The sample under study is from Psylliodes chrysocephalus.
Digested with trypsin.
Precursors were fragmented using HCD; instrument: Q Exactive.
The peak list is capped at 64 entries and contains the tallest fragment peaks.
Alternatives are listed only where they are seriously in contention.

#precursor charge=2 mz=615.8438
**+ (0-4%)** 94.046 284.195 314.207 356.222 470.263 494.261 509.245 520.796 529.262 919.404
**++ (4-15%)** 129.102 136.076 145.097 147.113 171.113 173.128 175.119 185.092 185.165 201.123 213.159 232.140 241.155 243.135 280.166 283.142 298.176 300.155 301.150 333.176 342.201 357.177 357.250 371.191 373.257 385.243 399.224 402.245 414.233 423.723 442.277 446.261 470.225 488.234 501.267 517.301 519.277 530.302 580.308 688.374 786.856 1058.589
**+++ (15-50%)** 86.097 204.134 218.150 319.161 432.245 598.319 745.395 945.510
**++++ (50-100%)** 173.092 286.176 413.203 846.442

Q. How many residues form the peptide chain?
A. Residue count: 13.

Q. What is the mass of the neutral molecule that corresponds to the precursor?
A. 1229.673 Da = 2 × (m/z − 1.00728).

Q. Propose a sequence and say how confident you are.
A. TALVTGASQGIGR, very strong

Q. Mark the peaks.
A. 846.442 (y9); 286.176 (b3); 173.092 (b2); 745.395 (y8); 945.510 (y10); 86.097 (imm. L/I); 173.128 (int(VT-28)); 185.165 (int(LV-28)); 145.097 (a2); 175.119 (y1); 688.374 (y7); 385.243 (b4); 201.123 (int(VT)); 1058.589 (y11); 213.159 (int(LV)); 402.245 (y4); 232.140 (y2); 171.113 (int(GI)); 357.250 (a4); 423.723 (y9^2); 530.302 (y5); 284.195 (int(ALV)); 520.796 (y11-18^2); 314.207 (int(LVT))

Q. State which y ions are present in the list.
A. y1, y2, y4, y5, y7, y8, y9, y10 and y11.

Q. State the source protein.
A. Ketoreductase domain-containing protein (PSYICH_LOCUS8297, A0A9P0CQE6), residues 9 to 21.

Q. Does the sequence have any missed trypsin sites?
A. Zero.